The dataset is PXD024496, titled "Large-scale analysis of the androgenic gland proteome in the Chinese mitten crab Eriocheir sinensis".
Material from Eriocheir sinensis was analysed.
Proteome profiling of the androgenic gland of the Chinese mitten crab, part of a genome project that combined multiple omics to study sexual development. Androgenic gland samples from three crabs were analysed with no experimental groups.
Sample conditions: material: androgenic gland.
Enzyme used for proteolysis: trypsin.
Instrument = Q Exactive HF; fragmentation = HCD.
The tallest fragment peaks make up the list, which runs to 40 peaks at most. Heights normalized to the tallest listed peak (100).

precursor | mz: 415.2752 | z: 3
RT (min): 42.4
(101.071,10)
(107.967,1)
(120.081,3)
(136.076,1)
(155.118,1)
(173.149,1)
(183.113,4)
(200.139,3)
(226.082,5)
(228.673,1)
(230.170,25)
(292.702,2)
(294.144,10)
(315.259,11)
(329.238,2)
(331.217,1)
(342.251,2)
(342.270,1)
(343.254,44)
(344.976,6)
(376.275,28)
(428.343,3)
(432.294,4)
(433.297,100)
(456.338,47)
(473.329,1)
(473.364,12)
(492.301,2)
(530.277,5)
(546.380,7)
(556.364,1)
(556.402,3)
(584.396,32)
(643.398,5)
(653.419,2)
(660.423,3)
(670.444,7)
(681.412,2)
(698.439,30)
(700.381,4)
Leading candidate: (tmt)-ILQNLGK(tmt)
Probability correct: 99%
Theoretical neutral mass: 1242.8066 Da
Backbone bonds with an ion: 6 of 6
Order not shown by the fragments: none
Fragment matches:
imm(Q)	101.07
whole tag	230.17
a1	315.26
b1	343.25
y1	376.28
a2	428.34
y2	433.30
b2	456.34
y3	546.38
a3	556.40
b3	584.40
y4-NH3	643.40
y4	660.42
a4	670.44
b4-NH3	681.41
b4	698.44